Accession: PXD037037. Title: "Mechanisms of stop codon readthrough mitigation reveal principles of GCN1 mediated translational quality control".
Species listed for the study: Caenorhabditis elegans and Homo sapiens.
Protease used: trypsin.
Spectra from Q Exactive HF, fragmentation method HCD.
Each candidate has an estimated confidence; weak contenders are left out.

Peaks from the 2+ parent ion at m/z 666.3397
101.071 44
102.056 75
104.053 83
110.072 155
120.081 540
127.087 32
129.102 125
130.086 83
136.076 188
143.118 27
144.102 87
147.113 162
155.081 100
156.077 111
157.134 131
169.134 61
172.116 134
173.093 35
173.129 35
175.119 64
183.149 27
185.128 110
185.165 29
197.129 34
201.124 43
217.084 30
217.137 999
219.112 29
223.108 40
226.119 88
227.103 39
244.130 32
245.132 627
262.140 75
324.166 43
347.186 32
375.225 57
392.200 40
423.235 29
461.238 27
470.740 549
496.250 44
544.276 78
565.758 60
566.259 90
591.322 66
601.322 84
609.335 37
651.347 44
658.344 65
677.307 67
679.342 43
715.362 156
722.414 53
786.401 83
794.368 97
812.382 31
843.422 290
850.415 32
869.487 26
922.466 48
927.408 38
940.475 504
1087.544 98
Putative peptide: MIFPGAGGPELDK
How sure: secure
Mods: none
Theoretical neutral mass: 1330.6591 Da
Error: +4.3 ppm
Matched intensity: 69%
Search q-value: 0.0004
Protein's organism: Caenorhabditis elegans
Measured neutral mass: 1330.665 Da
Residues the ladder does not order: M1-I2, P9-E10
Peak labels:
101.071 44 ?
102.056 75 E immonium
104.053 83 M immonium
110.072 155 ?
120.081 540 F immonium
127.087 32 internal-PG-CO
129.102 125 y1-H2O
130.086 83 y1-NH3
136.076 188 ?
143.118 27 ?
144.102 87 ?
147.113 162 y1
155.081 100 internal-PG
156.077 111 ?
157.134 131 ?
169.134 61 ?
172.116 134 ?
173.093 35 ?
173.129 35 ?
175.119 64 ?
183.149 27 ?
185.128 110 ?
185.165 29 ?
197.129 34 ?
201.124 43 ?
217.084 30 ?
217.137 999 a2
219.112 29 ?
223.108 40 ?
226.119 88 internal-PGA
227.103 39 internal-PE
244.130 32 y2-H2O
245.132 627 b2
262.140 75 y2
324.166 43 ?
347.186 32 ?
375.225 57 y3
392.200 40 b3
423.235 29 ?
461.238 27 ?
470.740 549 y10++
496.250 44 ?
544.276 78 y11++
565.758 60 ?
566.259 90 ?
591.322 66 ?
601.322 84 y5
609.335 37 ?
651.347 44 ?
658.344 65 y6
677.307 67 ?
679.342 43 ?
715.362 156 y7
722.414 53 ?
786.401 83 y8
794.368 97 ?
812.382 31 ?
843.422 290 y9
850.415 32 ?
869.487 26 ?
922.466 48 y10-H2O
927.408 38 ?
940.475 504 y10
1087.544 98 y11